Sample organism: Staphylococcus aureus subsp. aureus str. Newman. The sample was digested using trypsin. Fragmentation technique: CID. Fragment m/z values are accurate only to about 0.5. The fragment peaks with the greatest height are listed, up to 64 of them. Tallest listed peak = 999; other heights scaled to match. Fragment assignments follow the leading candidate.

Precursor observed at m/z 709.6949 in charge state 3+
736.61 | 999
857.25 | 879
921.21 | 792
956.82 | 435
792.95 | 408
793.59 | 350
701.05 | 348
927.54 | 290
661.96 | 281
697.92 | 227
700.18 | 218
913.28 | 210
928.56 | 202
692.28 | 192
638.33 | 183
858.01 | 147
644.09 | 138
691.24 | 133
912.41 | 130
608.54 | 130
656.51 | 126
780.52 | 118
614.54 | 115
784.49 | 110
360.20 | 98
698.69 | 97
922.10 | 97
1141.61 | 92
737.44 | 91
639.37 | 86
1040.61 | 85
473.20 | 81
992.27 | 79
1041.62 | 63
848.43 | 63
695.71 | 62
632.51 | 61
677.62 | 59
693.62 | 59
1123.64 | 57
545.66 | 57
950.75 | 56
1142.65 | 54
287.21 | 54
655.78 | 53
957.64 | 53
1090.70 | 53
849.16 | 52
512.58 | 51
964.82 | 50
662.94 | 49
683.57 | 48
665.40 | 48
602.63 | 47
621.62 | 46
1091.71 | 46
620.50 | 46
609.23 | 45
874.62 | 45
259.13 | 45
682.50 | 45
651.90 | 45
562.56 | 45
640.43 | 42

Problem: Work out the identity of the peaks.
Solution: y9 = 1123.64, y9++ = 562.56, y10++ +Y = 644.09, y12++ +GQ = 736.61, y13++ +L = 792.95, y14++ +Q = 857.25, y15++ +Q = 921.21, y15+++ = 614.54, y16++ +A = 956.82, y17++ +A = 992.27, y17+++ = 661.96, b4 = 287.21, b7 +QQL = 656.51, b7-H2O or y16+++ = 638.33

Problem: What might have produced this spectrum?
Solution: GSAAQQLGQYVYEQGFKPR (very strong, 99%)

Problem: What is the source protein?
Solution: Putative pyridoxal phosphate-dependent acyltransferase (D7S40_05330, A0A641A8H0), residues 275 to 293; number of other genes with the same peptide: 9.